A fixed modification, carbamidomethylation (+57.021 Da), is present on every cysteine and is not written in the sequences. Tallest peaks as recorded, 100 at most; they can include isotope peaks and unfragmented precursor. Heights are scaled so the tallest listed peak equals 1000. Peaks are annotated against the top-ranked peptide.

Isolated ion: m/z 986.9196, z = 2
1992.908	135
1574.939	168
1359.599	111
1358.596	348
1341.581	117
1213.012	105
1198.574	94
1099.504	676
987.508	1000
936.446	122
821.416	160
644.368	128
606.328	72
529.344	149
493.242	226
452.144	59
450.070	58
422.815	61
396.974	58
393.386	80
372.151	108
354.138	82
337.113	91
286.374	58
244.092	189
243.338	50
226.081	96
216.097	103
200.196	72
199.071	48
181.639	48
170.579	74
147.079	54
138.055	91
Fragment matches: 216.097 a2, 226.081 b2-H2O, 244.092 b2, 354.138 b3-H2O, 372.151 b3, 493.242 y4, 606.328 y5, 821.416 y7, 936.446 y8, 1099.504 y9, 1198.574 y10, 1341.581 y11-NH3, 1358.596 y11, 1359.599 y11 isotope
Candidate: NEQNECVYDTNLCSVK
Posterior probability: 98%
Elemental formula: C79H125N23O32S2
Calculated monoisotopic mass: 1971.8302 Da
Mass error: -2.8 ppm
Share of listed intensity explained: 49%
Species: Schistosoma mansoni
Order not fixed by the main ion series: N1-E2, N4-E5, T10-N11, C13-K16

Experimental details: Sampled organism(s): Schistosoma mansoni. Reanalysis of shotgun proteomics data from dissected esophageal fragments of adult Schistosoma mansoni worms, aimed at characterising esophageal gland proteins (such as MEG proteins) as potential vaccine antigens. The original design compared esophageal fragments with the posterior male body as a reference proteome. The sample: material: esophageal fragment of adult worm; time: adult, 45 days after mouse infection. The protein sample was treated with trypsin for digestion. MS instrument: Q Exactive HF.